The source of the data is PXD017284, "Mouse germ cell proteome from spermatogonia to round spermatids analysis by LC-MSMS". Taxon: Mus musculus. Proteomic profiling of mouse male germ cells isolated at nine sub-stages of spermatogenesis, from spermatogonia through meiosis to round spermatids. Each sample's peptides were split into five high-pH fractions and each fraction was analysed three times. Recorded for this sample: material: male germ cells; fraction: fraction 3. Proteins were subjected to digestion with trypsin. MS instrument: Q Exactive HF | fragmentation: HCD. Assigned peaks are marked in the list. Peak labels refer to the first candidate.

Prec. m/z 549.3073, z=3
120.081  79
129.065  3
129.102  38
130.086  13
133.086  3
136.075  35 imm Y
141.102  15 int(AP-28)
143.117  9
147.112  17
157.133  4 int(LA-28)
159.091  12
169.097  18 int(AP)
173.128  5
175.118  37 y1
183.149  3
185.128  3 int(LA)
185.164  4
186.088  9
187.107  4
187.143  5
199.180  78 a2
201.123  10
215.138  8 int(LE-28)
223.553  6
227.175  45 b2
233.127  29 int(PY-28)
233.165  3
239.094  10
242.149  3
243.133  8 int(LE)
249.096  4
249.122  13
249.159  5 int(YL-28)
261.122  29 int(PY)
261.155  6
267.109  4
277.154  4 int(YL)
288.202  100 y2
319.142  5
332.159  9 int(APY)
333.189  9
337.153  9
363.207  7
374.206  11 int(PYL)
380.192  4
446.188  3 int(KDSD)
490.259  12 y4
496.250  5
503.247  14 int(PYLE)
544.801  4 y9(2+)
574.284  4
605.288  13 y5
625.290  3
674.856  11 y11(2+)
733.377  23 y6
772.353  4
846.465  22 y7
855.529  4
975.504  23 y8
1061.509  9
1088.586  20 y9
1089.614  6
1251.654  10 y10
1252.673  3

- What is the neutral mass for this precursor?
  Using (m/z − 1.00728) × 3, the mass is 1644.900 Da.

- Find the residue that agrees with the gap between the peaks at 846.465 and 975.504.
  Here the gap is 129.039, a match for glutamate (E) with its residue mass of 129.043.

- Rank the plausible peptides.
  ILAPYLEIKDSDIR
Certainty: secure, 99%

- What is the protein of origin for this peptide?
  THO complex subunit 1 (Thoc1, Q8R3N6), residues 587 to 600.

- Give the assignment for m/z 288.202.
  The peak at m/z 288.202 comes from y2, that is, the last 2 residues (IR), charge 1+.